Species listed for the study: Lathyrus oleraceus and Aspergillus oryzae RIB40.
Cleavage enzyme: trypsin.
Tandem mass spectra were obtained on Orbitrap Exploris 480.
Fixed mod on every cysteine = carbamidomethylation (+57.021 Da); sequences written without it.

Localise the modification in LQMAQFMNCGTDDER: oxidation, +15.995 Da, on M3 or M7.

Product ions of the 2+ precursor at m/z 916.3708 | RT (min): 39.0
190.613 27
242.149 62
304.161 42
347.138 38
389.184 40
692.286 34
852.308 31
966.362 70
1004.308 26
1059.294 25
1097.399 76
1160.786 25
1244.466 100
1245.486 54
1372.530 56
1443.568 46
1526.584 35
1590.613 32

The modification is placed on M3, which gives LQM(ox)AQFMNCGTDDER. A fit to y9 at 1097.399, y10 at 1244.466 and y11 at 1372.530 is obtained with M3 and not with M7.

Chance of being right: 0.99
Fragment annotation: 242.149 (b2); 304.161 (y2); 347.138 (internal QM(ox)A); 389.184 (b3); 692.286 (y6); 852.308 (y7); 966.362 (y8); 1097.399 (y9); 1244.466 (y10); 1372.530 (y11); 1443.568 (y12); 1590.613 (y13)